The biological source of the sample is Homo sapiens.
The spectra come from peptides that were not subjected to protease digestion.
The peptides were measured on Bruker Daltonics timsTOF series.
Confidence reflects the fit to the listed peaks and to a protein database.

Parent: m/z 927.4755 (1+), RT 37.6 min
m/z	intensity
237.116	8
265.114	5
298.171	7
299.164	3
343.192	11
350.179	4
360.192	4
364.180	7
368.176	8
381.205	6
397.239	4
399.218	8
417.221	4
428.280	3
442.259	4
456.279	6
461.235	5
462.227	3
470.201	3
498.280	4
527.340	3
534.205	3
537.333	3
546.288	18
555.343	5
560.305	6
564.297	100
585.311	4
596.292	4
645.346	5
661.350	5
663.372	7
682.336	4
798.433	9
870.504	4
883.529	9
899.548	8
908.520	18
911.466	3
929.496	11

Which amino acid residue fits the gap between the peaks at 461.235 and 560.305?
The gap amounts to 99.070; the matching residue is valine (V) at residue mass 99.068.

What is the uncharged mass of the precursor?
The value is 926.468 Da, the product of (m/z − 1.00728) and 1.

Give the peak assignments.
237.116 -> a2+ | 265.114 -> b2+ | 298.171 -> internal-PVT | 360.192 -> internal-YVP | 364.180 -> b3+ | 368.176 -> y3+ | 397.239 -> internal-VPVT | 399.218 -> internal-PVTT | 461.235 -> b4+ | 546.288 -> y5-H2O+ | 560.305 -> b5+ | 564.297 -> y5+ | 645.346 -> y6-H2O+ | 661.350 -> b6+ | 663.372 -> y6+

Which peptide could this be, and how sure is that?
TYVPVTTF, 99%

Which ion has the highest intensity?
m/z 564.297 is assigned as y5+, that is, the last 5 residues (PVTTF), charge 1+.

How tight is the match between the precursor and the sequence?
Error in ppm: -7.2 (calculated m/z 927.4822).